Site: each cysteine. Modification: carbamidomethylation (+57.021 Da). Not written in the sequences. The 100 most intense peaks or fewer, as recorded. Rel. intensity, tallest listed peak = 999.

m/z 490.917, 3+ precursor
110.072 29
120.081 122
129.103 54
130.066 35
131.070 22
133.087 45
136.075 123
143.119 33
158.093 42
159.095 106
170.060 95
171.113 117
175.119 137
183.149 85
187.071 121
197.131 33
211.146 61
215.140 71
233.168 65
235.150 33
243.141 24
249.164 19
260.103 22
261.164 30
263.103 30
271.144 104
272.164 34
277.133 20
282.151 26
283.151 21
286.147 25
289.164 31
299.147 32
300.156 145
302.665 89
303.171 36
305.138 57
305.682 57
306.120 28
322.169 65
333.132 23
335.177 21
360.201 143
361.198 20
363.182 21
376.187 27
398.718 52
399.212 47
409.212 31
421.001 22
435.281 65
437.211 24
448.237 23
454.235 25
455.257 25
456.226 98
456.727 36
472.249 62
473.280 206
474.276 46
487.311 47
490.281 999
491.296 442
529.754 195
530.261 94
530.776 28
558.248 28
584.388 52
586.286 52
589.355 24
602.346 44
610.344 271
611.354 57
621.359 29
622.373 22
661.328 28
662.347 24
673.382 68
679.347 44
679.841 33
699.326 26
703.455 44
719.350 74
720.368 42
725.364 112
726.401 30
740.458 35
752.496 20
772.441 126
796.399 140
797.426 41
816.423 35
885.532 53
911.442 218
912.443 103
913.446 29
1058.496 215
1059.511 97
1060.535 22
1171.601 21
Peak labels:
m/z 175.12: y1
m/z 289.16: y2
m/z 360.20: y3
m/z 473.28: y4
m/z 610.34: y5
m/z 725.36: y6
m/z 363.18: y6(2+)
m/z 796.40: y7
m/z 911.44: y8
m/z 456.23: y8(2+)
m/z 1058.50: y9
m/z 529.75: y9(2+)
m/z 1171.60: y10
m/z 586.29: y10(2+)
m/z 171.11: b2
m/z 300.16: b3
m/z 158.09: y1-NH3
m/z 282.15: b3-H2O
m/z 143.12: a2
m/z 272.16: a3
m/z 187.07: int(GE)
m/z 263.10: int(FD)
m/z 376.19: int(IFD)
m/z 110.07: immonium H
m/z 120.08: immonium F
m/z 456.73: y8(2+) 13C
m/z 530.26: y9(2+) 13C
m/z 912.44: y8 13C
m/z 913.45: y8 13C2
Assignment: LGEIFDADHIANR [0.99]
Bond coverage: 11 of 12; Measured neutral mass: 1469.729 Da; Order not shown by the fragments: L1-G2

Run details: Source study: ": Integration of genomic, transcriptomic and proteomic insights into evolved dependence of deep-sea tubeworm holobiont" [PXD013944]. Trophosome proteins extracted, separated by SDS-PAGE, in-gel trypsin digested; LC-MS/MS on LTQ Orbitrap; Mascot search against host and symbiont databases, emPAI quantitation. Experimental condition: organism: Paraescarpia echinospica with endosymbiont; material: trophosome; setting: deep-sea cold seep. The digesting enzyme was trypsin. These spectra were measured on LTQ Orbitrap.